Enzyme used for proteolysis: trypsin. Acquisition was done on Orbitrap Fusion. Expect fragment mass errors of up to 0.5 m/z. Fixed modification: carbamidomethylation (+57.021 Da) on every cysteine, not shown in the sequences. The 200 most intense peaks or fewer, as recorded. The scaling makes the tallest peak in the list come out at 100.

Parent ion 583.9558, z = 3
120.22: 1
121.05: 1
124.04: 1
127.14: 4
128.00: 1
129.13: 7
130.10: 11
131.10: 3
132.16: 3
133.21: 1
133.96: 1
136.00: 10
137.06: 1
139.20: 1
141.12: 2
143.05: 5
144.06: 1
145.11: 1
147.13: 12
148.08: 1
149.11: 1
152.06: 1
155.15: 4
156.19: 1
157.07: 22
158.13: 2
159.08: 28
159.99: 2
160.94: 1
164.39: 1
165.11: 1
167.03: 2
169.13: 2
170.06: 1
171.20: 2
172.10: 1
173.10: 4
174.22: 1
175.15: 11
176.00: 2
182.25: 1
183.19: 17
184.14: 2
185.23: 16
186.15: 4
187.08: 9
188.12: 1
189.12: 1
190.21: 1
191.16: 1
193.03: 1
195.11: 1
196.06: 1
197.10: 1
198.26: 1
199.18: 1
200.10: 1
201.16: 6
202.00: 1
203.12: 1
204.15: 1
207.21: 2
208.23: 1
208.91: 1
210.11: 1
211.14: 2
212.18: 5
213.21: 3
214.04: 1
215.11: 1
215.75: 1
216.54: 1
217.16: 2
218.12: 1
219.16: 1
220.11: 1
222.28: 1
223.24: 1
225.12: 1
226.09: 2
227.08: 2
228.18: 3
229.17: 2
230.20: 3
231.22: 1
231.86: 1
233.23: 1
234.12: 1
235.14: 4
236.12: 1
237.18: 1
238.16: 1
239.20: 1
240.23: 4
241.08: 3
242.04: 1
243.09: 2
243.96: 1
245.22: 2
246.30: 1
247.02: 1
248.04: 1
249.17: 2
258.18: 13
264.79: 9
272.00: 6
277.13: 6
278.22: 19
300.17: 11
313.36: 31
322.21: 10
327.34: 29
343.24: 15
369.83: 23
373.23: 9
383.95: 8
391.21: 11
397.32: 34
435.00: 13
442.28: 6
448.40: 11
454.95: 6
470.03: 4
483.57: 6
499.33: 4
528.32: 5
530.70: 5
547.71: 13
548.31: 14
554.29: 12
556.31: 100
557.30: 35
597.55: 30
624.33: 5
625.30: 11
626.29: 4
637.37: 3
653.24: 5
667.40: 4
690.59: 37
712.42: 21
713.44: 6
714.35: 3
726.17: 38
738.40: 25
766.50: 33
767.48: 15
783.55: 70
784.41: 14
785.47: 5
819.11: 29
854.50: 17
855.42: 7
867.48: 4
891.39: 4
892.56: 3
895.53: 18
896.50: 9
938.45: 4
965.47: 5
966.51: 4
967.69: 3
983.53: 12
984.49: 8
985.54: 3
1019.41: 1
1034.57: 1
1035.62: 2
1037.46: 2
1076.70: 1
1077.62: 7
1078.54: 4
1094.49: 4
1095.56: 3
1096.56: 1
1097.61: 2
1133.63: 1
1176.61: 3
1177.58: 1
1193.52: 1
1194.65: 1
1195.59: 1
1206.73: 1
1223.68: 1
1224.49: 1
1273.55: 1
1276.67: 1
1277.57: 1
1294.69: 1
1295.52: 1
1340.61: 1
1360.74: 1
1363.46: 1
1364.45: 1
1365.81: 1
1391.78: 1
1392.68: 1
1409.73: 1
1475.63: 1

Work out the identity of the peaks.
imm. Y (136.00), a2 or y1-H2O (157.07), imm. W (159.08), y1 (175.15), b2 (185.23), y2-H2O (228.18), b3 (300.17), y3 (343.24), y6²⁺ (397.32), y4 (499.33), y8²⁺ (547.71), y9²⁺ (597.55), y10²⁺ (690.59), y11²⁺ (726.17), y12²⁺ (783.55), y13²⁺ (819.11), y8 (1094.49), y8+i (1095.56)

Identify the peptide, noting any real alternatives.
LADAWVWDMYRPAR (99%)